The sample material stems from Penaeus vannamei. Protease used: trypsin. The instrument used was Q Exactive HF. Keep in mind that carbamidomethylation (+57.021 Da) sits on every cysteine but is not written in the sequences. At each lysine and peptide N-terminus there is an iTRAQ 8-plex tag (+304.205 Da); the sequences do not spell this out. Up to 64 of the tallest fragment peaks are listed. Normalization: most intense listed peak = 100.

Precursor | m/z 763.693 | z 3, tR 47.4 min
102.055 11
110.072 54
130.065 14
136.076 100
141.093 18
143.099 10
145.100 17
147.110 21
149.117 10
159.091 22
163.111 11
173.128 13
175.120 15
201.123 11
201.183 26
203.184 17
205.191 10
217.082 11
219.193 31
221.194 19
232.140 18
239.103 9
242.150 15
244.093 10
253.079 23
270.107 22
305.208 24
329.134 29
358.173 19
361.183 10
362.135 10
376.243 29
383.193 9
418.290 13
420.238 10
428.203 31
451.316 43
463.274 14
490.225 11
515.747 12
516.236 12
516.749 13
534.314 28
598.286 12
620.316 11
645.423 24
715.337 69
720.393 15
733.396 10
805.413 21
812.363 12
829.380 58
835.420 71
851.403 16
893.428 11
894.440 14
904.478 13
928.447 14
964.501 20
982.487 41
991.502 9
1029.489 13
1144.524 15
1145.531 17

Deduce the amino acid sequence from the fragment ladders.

The precursor appears at m/z 763.693 with charge 3+; its neutral mass is 2288.057 Da.

y series, C-terminal residue first, counted from water plus a proton (19.018):
y1 175.120: +156.102 = R
y2 232.140: +57.020 = G
y3 361.183: +129.043 = E
y4 490.225: +129.042 = E
y6 715.337: +225.112 = possibly P + Q (order not shown)
y7 829.380: +114.043 = N
y8 928.447: +99.067 = V
y9 1029.489: +101.042 = T
y10 1144.524: +115.035 = D
What remains between the final y ion and the whole peptide (MH+)? 1144.54 = an unassigned stretch

The b series goes from the N-terminus, and its starting value is a proton (1.007):
b1 376.243: +375.236 = A with the terminal +304.21
b2 463.274: +87.031 = S
b3 534.314: +71.040 = A
b4 720.393: +186.079 = W
b5 835.420: +115.027 = D
b6 982.487: +147.067 = F

Given the precursor mass, the b ion at 982.487 and the y ion at 1144.524 break bonds that are 163.06 apart: Y

Putting the steps together: ASAWDFYDTVN[225.112]EEGR. This is not a full sequence.

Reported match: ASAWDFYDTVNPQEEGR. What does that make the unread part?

- PQ: calculated 225.111, observed 225.112
Whole peptide: calculated 2288.065 Da, measured 2288.057.

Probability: 99%
Fragment assignments: 102.06 (imm. E), 136.08 (imm. Y), 159.09 (imm. W), 173.13 (internal-TV-CO), 175.12 (y1), 201.12 (internal-TV), 217.08 (internal-DT), 232.14 (y2), 358.17 (y6^2+), 361.18 (y3), 376.24 (b1), 463.27 (b2), 490.23 (y4), 534.31 (b3), 715.34 (y6), 720.39 (b4), 812.36 (y7-NH3), 829.38 (y7), 835.42 (b5), 928.45 (y8), 964.50 (b6-H2O), 982.49 (b6), 1029.49 (y9), 1144.52 (y10), 1145.53 (y10 iso1)